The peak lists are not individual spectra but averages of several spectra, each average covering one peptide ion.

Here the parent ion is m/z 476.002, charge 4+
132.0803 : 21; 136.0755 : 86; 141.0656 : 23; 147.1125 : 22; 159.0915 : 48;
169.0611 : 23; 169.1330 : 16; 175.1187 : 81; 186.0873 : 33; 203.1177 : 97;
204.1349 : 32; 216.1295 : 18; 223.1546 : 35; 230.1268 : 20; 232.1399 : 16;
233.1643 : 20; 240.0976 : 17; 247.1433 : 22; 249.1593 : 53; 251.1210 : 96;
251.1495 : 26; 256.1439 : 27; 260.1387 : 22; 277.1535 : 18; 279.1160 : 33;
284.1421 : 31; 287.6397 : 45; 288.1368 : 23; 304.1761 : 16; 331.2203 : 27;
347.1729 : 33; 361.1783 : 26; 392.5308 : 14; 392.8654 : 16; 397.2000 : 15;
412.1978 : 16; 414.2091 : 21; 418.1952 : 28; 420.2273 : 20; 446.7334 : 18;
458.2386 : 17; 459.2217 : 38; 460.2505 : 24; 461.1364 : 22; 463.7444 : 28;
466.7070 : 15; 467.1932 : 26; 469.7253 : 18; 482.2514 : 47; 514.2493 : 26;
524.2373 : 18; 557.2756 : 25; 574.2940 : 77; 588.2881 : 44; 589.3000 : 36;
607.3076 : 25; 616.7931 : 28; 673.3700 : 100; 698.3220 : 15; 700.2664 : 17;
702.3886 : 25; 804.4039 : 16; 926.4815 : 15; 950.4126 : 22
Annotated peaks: immonium Y (136.08), y1 (175.12), b2-NH3 (240.10), y2 (331.22), y10(3+) (392.53), y10(3+)+i (392.87), y7(2+) (446.73), y8(2+) (482.25), y10(2+) (588.29)
Hits:
1) QQLDKLPDAPYVSDRR, 90%
Modified residues: none | Monoisotopic mass: 1899.9803 Da | Matched intensity: 18% | Backbone bonds with an ion: 5 of 15 | From protein: Regulatory ATPase RavA (ravA, P31473) | Stretches of unproven order: Q1-L6, P7-D8, P10-D14

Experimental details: Derived from Escherichia coli. Fragmentation used: HCD.